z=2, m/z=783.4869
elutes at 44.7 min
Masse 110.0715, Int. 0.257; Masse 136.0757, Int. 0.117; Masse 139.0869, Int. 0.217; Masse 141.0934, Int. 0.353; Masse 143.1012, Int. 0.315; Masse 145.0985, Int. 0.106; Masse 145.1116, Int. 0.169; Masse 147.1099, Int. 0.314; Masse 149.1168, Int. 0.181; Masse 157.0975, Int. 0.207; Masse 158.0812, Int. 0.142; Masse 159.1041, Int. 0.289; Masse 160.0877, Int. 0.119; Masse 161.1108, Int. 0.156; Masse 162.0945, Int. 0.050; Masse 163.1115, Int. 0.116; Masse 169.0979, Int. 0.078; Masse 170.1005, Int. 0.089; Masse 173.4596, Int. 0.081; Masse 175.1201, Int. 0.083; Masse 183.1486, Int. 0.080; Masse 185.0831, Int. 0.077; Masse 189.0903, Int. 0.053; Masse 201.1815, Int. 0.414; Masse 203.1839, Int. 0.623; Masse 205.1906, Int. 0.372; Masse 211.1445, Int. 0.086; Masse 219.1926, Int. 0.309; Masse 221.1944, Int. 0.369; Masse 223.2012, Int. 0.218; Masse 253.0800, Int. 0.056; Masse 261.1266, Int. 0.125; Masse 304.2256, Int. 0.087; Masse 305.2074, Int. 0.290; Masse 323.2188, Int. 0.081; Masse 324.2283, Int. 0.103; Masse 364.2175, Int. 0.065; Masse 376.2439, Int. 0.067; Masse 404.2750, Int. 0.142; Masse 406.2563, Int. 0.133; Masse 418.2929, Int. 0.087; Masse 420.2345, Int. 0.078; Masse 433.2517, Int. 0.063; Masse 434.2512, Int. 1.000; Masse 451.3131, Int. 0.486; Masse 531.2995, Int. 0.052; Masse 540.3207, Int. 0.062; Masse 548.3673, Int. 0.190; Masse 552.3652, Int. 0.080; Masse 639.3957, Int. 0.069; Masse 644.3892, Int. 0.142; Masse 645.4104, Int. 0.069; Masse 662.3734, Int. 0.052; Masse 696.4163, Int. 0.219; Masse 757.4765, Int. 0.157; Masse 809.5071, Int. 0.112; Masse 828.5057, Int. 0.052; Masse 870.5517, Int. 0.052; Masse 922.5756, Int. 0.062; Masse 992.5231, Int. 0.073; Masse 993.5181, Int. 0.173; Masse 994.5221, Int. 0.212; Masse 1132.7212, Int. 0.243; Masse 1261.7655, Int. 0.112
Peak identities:
m/z 451.3131: y1 +K[iTRAQ8plex]
m/z 552.3652: y2 +T
m/z 639.3957: y3 +S
m/z 696.4163: y4 +G
m/z 809.5071: y5 +I
m/z 922.5756: y6 +L
m/z 1132.7212: y8 +PL
m/z 434.2512: b1 +[iTRAQ8plex]-E
m/z 531.2995: b2 +P
m/z 644.3892: b3 +L
m/z 757.4765: b4 +L
m/z 870.5517: b5 +I
m/z 406.2563: a1
m/z 324.2283: int PLL
Proposed peptide: [iTRAQ8plex]-EPLLIGSTK[iTRAQ8plex] - 99%
Elemental formula: C57[13C]14H124N16[15N]2O20
Calculated monoisotopic mass: 1564.9650 Da
Precursor error: -3.7 ppm
Share of listed intensity explained: 26%
Backbone bonds with an ion: 8 of 8
Neutral mass: 1564.959 Da

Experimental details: Sample source (organism): Sus scrofa domesticus. Recorded for this sample: run type: fraction series; strain: Duroc x Landrace x Large White crossbred; material: longissimus dorsi skeletal muscle; multiplexed diets: control (1.31% lysine), lysine deficiency (0.83% lysine), lysine rescue, pooled reference; fraction: 14. Peptides were produced with trypsin as the protease. These are HCD spectra acquired on Orbitrap Fusion.